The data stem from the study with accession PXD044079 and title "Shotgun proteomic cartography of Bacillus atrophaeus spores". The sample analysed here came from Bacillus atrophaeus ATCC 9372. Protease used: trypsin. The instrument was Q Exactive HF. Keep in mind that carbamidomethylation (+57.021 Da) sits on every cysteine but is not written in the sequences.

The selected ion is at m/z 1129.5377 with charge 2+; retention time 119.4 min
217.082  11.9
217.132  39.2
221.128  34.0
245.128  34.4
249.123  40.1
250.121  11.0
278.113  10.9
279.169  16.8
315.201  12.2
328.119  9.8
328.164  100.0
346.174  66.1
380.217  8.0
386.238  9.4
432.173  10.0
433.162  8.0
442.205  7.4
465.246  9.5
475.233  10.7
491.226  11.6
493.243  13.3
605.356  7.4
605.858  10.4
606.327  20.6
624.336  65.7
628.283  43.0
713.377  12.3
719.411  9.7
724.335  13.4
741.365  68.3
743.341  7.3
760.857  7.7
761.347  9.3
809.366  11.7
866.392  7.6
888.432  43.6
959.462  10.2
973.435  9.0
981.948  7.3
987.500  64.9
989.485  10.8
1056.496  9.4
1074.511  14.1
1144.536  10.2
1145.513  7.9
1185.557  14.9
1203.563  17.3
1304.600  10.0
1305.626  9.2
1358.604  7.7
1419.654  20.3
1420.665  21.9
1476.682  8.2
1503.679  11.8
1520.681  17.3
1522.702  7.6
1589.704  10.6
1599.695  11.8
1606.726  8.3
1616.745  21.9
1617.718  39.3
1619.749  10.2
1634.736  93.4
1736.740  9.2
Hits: {"NYNVHIFVSETDTNPFTFL": "99%"}
Modifications: none
Chemical formula: C105H148N24O32
Intensity explained: 78%
Precursor neutral mass: 2257.061 Da
Matched peaks:
217.082  11.9 internal-SE
217.132  39.2 internal-PF-CO
221.128  34.0 internal-FT-CO
245.128  34.4 internal-PF
249.123  40.1 internal-FT
250.121  11.0 a2
278.113  10.9 b2
279.169  16.8 y2
315.201  12.2 ?
328.119  9.8 ?
328.164  100.0 internal-PFT-H2O
346.174  66.1 internal-PFT
380.217  8.0 y3
386.238  9.4 ?
432.173  10.0 internal-TDTN
433.162  8.0 ?
442.205  7.4 ?
465.246  9.5 ?
475.233  10.7 ?
491.226  11.6 b4
493.243  13.3 internal-PFTF
605.356  7.4 ?
605.858  10.4 ?
606.327  20.6 y5-H2O
624.336  65.7 y5
628.283  43.0 b5
713.377  12.3 ?
719.411  9.7 ?
724.335  13.4 b6-NH3
741.365  68.3 b6
743.341  7.3 ?
760.857  7.7 b13++
761.347  9.3 ?
809.366  11.7 b14-NH3++
866.392  7.6 b15++
888.432  43.6 b7
959.462  10.2 ?
973.435  9.0 ?
981.948  7.3 b17-NH3++
987.500  64.9 b8
989.485  10.8 ?
1056.496  9.4 ?
1074.511  14.1 ?
1144.536  10.2 ?
1145.513  7.9 ?
1185.557  14.9 b10-H2O
1203.563  17.3 b10
1304.600  10.0 ?
1305.626  9.2 ?
1358.604  7.7 ?
1419.654  20.3 b12
1420.665  21.9 b12 iso1
1476.682  8.2 ?
1503.679  11.8 b13-NH3
1520.681  17.3 b13
1522.702  7.6 ?
1589.704  10.6 ?
1599.695  11.8 ?
1606.726  8.3 ?
1616.745  21.9 b14-H2O
1617.718  39.3 b14-NH3
1619.749  10.2 ?
1634.736  93.4 b14
1736.740  9.2 ?